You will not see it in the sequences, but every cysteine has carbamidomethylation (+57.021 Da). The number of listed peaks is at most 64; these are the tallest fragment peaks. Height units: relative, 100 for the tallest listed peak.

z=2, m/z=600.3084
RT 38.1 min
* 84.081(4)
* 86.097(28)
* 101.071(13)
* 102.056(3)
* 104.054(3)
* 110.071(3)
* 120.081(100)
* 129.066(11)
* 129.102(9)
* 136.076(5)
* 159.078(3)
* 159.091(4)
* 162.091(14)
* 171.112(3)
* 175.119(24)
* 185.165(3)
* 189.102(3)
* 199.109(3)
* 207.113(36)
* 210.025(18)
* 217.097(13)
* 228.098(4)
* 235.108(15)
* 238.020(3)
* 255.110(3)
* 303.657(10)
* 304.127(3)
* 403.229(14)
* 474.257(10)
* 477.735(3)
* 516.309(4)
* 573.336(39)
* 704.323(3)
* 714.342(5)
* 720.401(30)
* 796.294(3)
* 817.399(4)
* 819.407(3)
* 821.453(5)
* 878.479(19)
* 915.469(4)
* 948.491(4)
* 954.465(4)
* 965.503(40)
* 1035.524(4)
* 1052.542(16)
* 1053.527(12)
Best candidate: FSSGTFGIVER
Match probability: 99%
Modifications: none
Chemical formula: C54H82N14O17
Mass error: +3.3 ppm
Measured neutral mass: 1198.602 Da
Order not fixed by the main ion series: V9-E10
Fragment matches: [(120.08, "imm F"), (965.50, "y9"), (573.34, "y5"), (207.11, "a2"), (720.40, "y6"), (86.10, "imm L/I"), (175.12, "y1"), (878.48, "y8"), (1052.54, "y10"), (235.11, "b2"), (403.23, "y3"), (217.10, "b2-18"), (474.26, "y9-18(2+)"), (821.45, "y7"), (948.49, "y9-17"), (516.31, "y4"), (1035.52, "y10-17"), (171.11, "int. GI"), (304.13, "b3-18"), (102.06, "imm E"), (159.08, "int. GT")]

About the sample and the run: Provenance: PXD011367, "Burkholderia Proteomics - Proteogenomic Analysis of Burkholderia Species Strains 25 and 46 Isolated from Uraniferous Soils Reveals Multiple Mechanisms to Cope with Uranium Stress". Taxonomy: Burkholderia sp. H5.7(2011). Conditions of this sample: strain: SRS-46; genome: SAMN08567954; material: cells; treatment: untreated (no uranium); dose: 0 µM uranium; time: 1 day; medium: 4 M medium with 0.04% yeast extract. Proteins were proteolysed with trypsin. Recorded on Q Exactive.